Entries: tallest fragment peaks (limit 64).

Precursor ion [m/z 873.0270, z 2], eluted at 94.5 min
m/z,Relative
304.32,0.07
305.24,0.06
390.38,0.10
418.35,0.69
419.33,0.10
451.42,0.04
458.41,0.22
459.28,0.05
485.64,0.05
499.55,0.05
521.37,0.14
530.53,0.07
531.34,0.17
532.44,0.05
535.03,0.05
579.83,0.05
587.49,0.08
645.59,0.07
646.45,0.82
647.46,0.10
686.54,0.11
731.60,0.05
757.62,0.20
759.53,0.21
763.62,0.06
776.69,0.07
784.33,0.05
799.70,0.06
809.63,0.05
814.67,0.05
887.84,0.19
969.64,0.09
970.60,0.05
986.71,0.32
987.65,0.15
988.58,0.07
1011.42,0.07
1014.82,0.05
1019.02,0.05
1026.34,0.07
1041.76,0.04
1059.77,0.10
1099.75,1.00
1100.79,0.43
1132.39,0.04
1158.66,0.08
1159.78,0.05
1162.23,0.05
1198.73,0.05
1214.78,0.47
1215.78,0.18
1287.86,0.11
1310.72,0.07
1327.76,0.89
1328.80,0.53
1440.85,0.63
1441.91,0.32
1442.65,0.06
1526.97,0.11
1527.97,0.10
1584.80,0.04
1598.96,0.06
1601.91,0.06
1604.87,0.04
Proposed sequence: [+304.2054]-ILDLQTAVEALVR [very strong, 99%]
Molecular formula: C71[13C]7H137N20[15N]O23 | Error: -0.4 ppm | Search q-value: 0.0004 | Source protein: Signal transducer and activator of transcription (Stat2, Q5XI26) | Precursor neutral mass: 1744.039 Da | Order not shown by the fragments: A10-R13
Explained peaks:
m/z 458.41: y4
m/z 587.49: y5 +E
m/z 686.54: y6 +V
m/z 757.62: y7 +A
m/z 986.71: y9 +QT
m/z 1099.75: y10 +L
m/z 1214.78: y11 +D
m/z 1327.76: y12 +L
m/z 418.35: b1 +[+304.2054]-I
m/z 531.34: b2 +L
m/z 646.45: b3 +D
m/z 759.53: b4 +L
m/z 887.84: b5 +Q
m/z 1059.77: b7 +TA
m/z 1158.66: b8 +V
m/z 1287.86: b9 +E
m/z 969.64: y9-NH3
m/z 1041.76: b7-H2O
m/z 390.38: a1
m/z 731.60: a4
m/z 419.33: b1 iso1
m/z 459.28: y4 iso1
m/z 532.44: b2 iso1
m/z 647.46: b3 iso1
m/z 987.65: y9 iso1
m/z 1100.79: y10 iso1
m/z 1159.78: b8 iso1
m/z 1215.78: y11 iso1
m/z 1328.80: y12 iso1

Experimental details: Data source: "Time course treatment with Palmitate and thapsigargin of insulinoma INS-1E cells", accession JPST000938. The sample derives from Rattus rattus. Recorded for this sample: material: INS-1E insulinoma cells; strain: INS-1E. Digestion enzyme: trypsin. Instrument = LTQ Orbitrap Velos; fragmentation = CID. Low-resolution MS/MS; allow 0.5 m/z on fragment masses.